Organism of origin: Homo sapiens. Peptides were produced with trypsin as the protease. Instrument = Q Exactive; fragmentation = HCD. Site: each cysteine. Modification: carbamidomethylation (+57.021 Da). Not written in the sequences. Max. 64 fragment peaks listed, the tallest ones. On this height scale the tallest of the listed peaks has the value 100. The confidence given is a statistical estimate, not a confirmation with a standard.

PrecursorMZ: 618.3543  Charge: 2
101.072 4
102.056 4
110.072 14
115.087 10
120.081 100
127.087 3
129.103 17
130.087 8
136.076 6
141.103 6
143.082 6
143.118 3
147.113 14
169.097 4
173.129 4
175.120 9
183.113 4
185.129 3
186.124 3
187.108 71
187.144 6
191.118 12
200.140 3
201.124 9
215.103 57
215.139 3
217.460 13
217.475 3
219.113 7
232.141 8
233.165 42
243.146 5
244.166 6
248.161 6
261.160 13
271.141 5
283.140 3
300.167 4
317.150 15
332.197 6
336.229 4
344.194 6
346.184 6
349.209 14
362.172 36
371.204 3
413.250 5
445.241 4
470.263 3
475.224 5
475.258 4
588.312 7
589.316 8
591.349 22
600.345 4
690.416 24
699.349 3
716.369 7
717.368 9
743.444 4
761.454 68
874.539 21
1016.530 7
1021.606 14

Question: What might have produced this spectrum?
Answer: DVFIAVK(gg)TTK, 99%

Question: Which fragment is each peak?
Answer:
| m/z | ion |
|---|---|
| 147.113 | y1+ |
| 248.161 | y2+ |
| 349.209 | y3+ |
| 591.349 | y4+ |
| 690.416 | y5+ |
| 761.454 | y6+ |
| 874.539 | y7+ |
| 1021.606 | y8+ |
| 215.103 | b2+ |
| 362.172 | b3+ |
| 475.258 | b4+ |
| 129.103 | y1-H2O+ |
| 130.087 | y1-NH3+ |
| 743.444 | y6-H2O+ |
| 187.108 | a2+ |
| 185.129 | int IA |
| 233.165 | int FI-CO |
| 261.160 | int FI |
| 332.197 | int FIA |
| 344.194 | int K(gg)T |
| 413.250 | int AVK(gg) |
| 445.241 | int K(gg)TT |
| 120.081 | F immonium |

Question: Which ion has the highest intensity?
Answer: m/z 120.081, ion F immonium, the immonium ion of phenylalanine.

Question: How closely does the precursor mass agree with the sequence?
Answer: With a calculated m/z of 618.3533, the error comes to +1.5 ppm.

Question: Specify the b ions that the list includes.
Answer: b2, b3 and b4.